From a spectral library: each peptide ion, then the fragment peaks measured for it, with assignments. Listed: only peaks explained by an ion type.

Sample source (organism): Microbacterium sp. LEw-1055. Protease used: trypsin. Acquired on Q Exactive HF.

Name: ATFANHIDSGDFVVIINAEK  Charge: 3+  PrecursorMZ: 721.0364
158.092	4	internal-AN-CO
171.149	18	internal-VV-CO
173.092	21	b2
185.165	44	internal-VI-CO
186.087	29	internal-AN
199.144	9	internal-VV
199.181	8	internal-II-CO
213.159	31	internal-VI
219.150	17	internal-FV-CO
227.176	20	internal-II
228.134	26	internal-IN
247.145	7	internal-FV
258.145	16	y2-H2O
260.087	8	internal-DSG
276.157	30	y2
299.172	24	internal-INA
302.150	6	b3-H2O
312.229	7	internal-VVI
315.130	18	internal-NAE
323.146	15	internal-ANH
341.219	14	internal-IIN
347.192	43	y3
428.213	7	internal-INAE
444.210	16	y4-NH3
461.237	71	y4
574.320	80	y5
614.302	7	a6
642.301	23	b6
687.405	84	y6
755.384	25	b7
786.473	100	y7
870.412	17	b8
885.534	18	y8
1111.480	7	b11-H2O
1112.468	15	b11-NH3
1129.492	98	b11
1248.564	8	a12
1258.552	5	b12-H2O
1276.558	41	b12
Confidence: near certain

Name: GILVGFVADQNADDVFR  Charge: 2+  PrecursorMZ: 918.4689
143.118	66	a2
171.113	86	b2
175.119	43	y1
177.102	9	internal-GF-CO
185.165	29	internal-LV-CO
205.097	17	internal-GF
213.159	15	internal-LV
270.181	7	internal-LVG
284.197	100	b3
304.165	25	internal-VGF
322.188	14	y2
375.201	8	internal-GFVA
417.249	5	internal-LVGF
421.258	52	y3
536.284	35	y4
722.346	14	y6
836.386	15	y7
947.420	21	y8-NH3
964.452	36	y8
1079.477	38	y9
1150.515	95	y10
1249.583	45	y11
1397.661	8	b14-H2O
1453.673	75	y13
Confidence: near certain

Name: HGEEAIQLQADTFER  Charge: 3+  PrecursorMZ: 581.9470
175.119	39	y1
524.212	100	b5
552.276	35	y4
637.294	32	b6
667.309	23	y5
738.342	38	y6
765.343	22	b7
Confidence: near certain